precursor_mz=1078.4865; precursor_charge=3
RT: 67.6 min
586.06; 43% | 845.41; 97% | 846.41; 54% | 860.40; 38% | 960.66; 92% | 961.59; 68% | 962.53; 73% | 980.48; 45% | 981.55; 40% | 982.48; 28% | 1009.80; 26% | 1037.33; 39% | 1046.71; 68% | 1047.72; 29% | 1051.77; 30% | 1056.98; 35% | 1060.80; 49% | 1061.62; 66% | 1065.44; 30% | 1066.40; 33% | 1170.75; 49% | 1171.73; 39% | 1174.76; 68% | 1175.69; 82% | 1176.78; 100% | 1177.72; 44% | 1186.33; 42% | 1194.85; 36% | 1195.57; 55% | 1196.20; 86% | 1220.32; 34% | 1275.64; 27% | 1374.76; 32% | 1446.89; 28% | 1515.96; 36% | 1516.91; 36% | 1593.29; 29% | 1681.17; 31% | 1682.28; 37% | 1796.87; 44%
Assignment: LSVSVTGAEN[+0.9840]GSGDSASLADDEPDIPDPM[+15.9949]NAGK
P(correct): 50%
Close rivals: LSVSVTGAENGSGDSASLADDEPDIPDPM[+15.9949]N[+0.9840]AGK, 25%; something else, 25%
Peaks accounted for (best match): 845.41 y8 | 846.41 y8 13C | 1170.75 y11 | 586.06 y11^2 | 1171.73 y11 13C | 1037.33 y20^2 | 1515.96 b31^2 | 1066.40 y21^2 | 1374.76 y28^2 | 1275.64 b14

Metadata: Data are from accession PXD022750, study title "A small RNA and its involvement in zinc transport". Taxonomy: Haloferax volcanii. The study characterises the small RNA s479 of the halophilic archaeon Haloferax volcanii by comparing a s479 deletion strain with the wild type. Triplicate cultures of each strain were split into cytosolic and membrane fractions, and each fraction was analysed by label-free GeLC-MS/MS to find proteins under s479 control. Digestion protease: trypsin. Setup: LTQ Orbitrap Velos, CID. The fragment scans are low resolution (about ±0.5 m/z).